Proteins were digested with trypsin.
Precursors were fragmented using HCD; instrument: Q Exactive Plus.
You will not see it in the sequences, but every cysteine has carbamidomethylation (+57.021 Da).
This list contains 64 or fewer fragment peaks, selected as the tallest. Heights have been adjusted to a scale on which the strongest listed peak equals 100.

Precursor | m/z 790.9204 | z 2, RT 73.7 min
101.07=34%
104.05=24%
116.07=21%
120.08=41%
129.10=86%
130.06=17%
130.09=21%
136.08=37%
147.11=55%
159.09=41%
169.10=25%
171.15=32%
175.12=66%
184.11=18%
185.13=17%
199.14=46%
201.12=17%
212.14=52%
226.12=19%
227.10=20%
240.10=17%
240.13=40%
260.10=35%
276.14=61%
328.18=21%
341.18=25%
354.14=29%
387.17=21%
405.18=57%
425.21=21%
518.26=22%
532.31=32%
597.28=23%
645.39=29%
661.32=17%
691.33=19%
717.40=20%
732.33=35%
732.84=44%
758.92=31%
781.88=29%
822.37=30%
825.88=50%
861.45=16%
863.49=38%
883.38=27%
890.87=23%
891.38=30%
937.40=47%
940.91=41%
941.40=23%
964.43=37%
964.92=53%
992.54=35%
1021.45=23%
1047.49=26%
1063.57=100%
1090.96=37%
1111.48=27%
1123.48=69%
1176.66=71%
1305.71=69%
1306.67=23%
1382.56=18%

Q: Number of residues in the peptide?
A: 14 residues long.

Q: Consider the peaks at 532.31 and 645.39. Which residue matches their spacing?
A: The spacing comes out at 113.08. That corresponds to leucine or isoleucine (L/I), residue mass 113.08.

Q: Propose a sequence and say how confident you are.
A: M[+15.9949]KEIAEAFLGNTIK (0.99)

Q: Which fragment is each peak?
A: 104.05 immonium M | 120.08 immonium F | 129.10 y1-H2O+ | 130.09 y1-NH3+ | 147.11 y1+ | 212.14 b2-CH4SO+ | 276.14 b2+ | 341.18 b3-CH4SO+ | 387.17 b3-H2O+ | 405.18 b3+ | 518.26 b4+ | 532.31 y5+ | 645.39 y6+ | 661.32 b12++ | 717.40 y13++ | 758.92 p-CH4SO++ | 863.49 y8+ | 992.54 y9+ | 1063.57 y10+ | 1176.66 y11+ | 1305.71 y12+

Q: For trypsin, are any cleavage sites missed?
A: missed=1; after K2.

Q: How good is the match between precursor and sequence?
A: The deviation from the calculated m/z of 790.9213 is -1.1 ppm.